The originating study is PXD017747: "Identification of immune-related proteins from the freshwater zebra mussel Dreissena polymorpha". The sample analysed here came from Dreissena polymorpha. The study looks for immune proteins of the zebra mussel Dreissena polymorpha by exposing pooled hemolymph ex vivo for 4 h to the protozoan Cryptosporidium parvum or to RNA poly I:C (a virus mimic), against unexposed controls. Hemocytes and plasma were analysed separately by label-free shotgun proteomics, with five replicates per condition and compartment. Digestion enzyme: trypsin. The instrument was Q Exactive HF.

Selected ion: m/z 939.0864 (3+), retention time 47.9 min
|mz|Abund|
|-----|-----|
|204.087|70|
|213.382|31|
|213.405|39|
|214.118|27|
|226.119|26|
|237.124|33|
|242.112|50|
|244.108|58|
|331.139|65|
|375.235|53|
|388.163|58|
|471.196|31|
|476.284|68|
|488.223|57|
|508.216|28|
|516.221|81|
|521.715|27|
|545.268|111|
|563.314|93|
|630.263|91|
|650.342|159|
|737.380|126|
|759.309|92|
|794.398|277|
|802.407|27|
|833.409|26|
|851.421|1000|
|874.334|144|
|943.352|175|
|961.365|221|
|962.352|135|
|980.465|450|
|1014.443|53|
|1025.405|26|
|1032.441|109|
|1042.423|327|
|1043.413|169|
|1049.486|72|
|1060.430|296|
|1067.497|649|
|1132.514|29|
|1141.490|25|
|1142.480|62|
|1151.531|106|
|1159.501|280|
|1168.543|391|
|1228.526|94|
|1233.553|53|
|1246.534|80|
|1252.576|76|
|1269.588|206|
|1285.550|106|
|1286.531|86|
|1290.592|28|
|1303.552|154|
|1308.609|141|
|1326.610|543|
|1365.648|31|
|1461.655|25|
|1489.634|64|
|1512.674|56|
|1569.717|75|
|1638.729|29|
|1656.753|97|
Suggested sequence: TYNHNEDSVVSGWGTTSEGGSSSTSLR
Assignment confidence: almost certain
Could also be: n/a
Formula: C115H175N35O48
Cleavages seen: 21 of 26
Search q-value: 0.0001
Protein match: Peptidase S1 domain-containing protein (DPMN_035488, A0A9D4M8W1)
Protein positions: 154-180
Protein's organism: Dreissena polymorpha
Assignments: 237.12 [a2] | 244.11 [internal-GW] | 331.14 [internal-SGW] | 375.24 [y3] | 388.16 [internal-SGWG] | 476.28 [y4] | 488.22 [a4] | 516.22 [b4] | 521.72 [b9-H2O^2] | 563.31 [y5] | 630.26 [b5] | 650.34 [y6] | 737.38 [y7] | 759.31 [b6] | 794.40 [y8] | 833.41 [y9-H2O] | 851.42 [y9] | 874.33 [b7] | 943.35 [b8-H2O] | 961.37 [b8] | 980.47 [y10] | 1032.44 [a9] | 1042.42 [b9-H2O] | 1043.41 [b9-NH3] | 1049.49 [y11-H2O] | 1060.43 [b9] | 1067.50 [y11] | 1141.49 [b10-H2O] | 1142.48 [b10-NH3] | 1151.53 [y12-NH3] | 1159.50 [b10] | 1168.54 [y12] | 1228.53 [b11-H2O] | 1246.53 [b11] | 1252.58 [y13-NH3] | 1269.59 [y13] | 1285.55 [b12-H2O] | 1286.53 [b12-NH3] | 1303.55 [b12] | 1308.61 [y14-H2O] | 1326.61 [y14] | 1489.63 [b13] | 1512.67 [y15] | 1569.72 [y16] | 1638.73 [y17-H2O] | 1656.75 [y17]